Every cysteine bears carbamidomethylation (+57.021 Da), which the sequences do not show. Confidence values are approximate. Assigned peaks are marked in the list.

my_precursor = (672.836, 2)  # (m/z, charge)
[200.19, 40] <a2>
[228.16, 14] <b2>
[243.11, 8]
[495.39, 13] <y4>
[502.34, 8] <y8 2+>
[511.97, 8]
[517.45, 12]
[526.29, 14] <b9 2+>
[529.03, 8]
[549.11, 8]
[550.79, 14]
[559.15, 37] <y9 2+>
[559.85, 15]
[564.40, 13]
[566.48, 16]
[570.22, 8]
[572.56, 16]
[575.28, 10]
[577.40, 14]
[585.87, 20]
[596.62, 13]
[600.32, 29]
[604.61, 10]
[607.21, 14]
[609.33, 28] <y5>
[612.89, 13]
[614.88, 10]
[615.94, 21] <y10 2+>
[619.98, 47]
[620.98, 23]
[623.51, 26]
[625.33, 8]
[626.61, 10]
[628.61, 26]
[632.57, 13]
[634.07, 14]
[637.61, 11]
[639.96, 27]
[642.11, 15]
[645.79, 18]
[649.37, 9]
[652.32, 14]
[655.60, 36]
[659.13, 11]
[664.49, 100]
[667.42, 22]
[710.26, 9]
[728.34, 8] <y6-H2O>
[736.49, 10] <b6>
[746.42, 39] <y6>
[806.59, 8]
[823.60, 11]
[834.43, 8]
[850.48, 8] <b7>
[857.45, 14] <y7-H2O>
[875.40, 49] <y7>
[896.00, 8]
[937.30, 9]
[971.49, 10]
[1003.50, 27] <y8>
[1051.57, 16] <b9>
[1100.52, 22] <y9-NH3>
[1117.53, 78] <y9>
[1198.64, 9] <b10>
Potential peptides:
- NINKEHNSNFK, 99%
Modified residues: none | Intensity explained: 38% | Bond coverage: 9 of 10 | Taxon: Pogona vitticeps

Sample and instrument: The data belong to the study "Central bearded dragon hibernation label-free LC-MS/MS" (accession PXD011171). Source organism: Pogona vitticeps. The enzyme used for digestion was trypsin. Instrument of acquisition: Orbitrap Fusion Lumos. Fragment m/z values are accurate only to about 0.5.